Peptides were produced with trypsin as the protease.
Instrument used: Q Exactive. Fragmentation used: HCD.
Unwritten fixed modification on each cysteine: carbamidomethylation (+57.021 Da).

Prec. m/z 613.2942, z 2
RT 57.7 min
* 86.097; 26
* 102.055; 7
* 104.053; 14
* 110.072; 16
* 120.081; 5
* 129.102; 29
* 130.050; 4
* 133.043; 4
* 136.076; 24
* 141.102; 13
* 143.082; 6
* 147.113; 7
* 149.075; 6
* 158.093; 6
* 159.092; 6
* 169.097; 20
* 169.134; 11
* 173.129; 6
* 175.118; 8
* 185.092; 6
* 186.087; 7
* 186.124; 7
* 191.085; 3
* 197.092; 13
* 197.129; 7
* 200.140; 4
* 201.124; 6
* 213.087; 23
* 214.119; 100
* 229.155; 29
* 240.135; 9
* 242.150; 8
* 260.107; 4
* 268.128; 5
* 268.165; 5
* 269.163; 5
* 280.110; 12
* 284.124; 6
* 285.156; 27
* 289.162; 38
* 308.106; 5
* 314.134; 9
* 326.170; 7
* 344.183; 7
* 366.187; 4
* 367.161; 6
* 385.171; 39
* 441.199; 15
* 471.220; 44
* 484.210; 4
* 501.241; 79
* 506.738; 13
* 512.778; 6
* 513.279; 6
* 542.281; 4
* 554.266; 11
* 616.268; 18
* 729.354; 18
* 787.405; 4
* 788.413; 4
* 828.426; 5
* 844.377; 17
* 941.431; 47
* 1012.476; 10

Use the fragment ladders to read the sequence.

Taking the precursor at m/z 613.2942 with its charge of 2+, we get a neutral mass of 1224.574 Da.

y-ion ladder, read starting at the C-terminus, from H2O plus a proton (19.018):
y1 175.118: +156.100 = R
y2 289.162: +114.044 = N
y4 501.241: +212.079 = perhaps D + P (order unknown)
y5 616.268: +115.027 = D
y6 729.354: +113.086 = L/I
y7 844.377: +115.023 = D
y8 941.431: +97.054 = P
y9 1012.476: +71.045 = A
How far from the last y ion to MH+? 213.11 = perhaps G + R, or N + V (order unknown)

b series, read from the N-terminus, beginning at a proton (1.007):
b2 214.119: +213.112 = perhaps G + R, or N + V (order unknown)
b3 285.156: +71.037 = A

Putting the steps together: <213.112>APDLD<212.079>NR. This is not a full sequence. Leu and Ile weigh the same, so both are written L.

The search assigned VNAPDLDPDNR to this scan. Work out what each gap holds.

The gap of 213.112 is VN, calculated 213.111.
The gap of 212.079 is PD, calculated 212.080.
Calculated mass 1224.573 Da; observed 1224.574 Da.

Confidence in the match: secure, 99%
What each peak is: y_1+ at 175.118, y_2+ at 289.162, y_4+ at 501.241, y_5+ at 616.268, y_6+ at 729.354, y_7+ at 844.377, y_8+ at 941.431, y_8++ at 471.220, y_9+ at 1012.476, y_9++ at 506.738, b_2+ at 214.119, b_3+ at 285.156, y_1-NH3+ at 158.093, y_4-NH3+ at 484.210, b_2-NH3+ at 197.092, b_3-NH3+ at 268.128, a_2+ at 186.124, int. AP-CO at 141.102, int. AP at 169.097, int. PD-CO at 185.092, int. NA at 186.087, int. PD at 213.087, int. APD at 284.124, int. PDL at 326.170, int. PDLD at 441.199, imm L/I at 86.097